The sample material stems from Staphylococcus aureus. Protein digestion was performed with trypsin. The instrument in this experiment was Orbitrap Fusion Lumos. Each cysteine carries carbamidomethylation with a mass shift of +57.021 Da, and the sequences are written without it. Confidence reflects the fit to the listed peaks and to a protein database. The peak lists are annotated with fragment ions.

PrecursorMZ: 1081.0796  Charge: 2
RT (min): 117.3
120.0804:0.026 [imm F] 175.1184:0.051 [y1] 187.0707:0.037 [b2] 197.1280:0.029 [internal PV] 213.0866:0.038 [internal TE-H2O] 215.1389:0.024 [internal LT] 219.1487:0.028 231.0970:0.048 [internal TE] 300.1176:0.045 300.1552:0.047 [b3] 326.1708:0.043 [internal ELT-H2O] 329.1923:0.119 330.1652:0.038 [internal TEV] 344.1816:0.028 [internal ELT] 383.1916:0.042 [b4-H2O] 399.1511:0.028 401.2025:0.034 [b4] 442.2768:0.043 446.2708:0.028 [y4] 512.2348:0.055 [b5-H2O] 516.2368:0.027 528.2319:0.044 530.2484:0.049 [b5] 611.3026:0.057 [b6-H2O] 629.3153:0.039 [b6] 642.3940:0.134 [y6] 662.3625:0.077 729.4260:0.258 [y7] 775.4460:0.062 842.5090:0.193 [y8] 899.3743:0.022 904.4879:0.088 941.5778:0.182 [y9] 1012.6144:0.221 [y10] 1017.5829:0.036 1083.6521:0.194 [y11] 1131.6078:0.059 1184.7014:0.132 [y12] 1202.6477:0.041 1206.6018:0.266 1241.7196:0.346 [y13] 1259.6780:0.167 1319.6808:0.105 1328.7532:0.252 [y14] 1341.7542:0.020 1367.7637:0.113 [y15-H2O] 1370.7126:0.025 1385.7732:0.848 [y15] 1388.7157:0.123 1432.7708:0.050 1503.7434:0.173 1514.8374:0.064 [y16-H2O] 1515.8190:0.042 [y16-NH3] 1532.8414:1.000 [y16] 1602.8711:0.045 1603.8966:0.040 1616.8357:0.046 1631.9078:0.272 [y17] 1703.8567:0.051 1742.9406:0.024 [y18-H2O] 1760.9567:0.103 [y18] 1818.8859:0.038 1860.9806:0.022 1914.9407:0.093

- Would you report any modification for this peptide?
  No, there is none to report.

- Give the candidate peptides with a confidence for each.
  * GELTEVFGSGTAAVISPVGTLR (confidence 0.99)

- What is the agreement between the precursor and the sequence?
  The theoretical value, m/z 1081.0786, yields a relative error of +0.9 ppm.

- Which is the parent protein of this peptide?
  Probable branched-chain-amino-acid aminotransferase (ilvE, P63512), residues 292 to 313.

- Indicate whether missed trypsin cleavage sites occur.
  Count: 0.

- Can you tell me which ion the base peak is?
  m/z: 1532.8414 | Ion: y16 | Description: the last 16 residues (FGSGTAAVISPVGTLR), charge 1+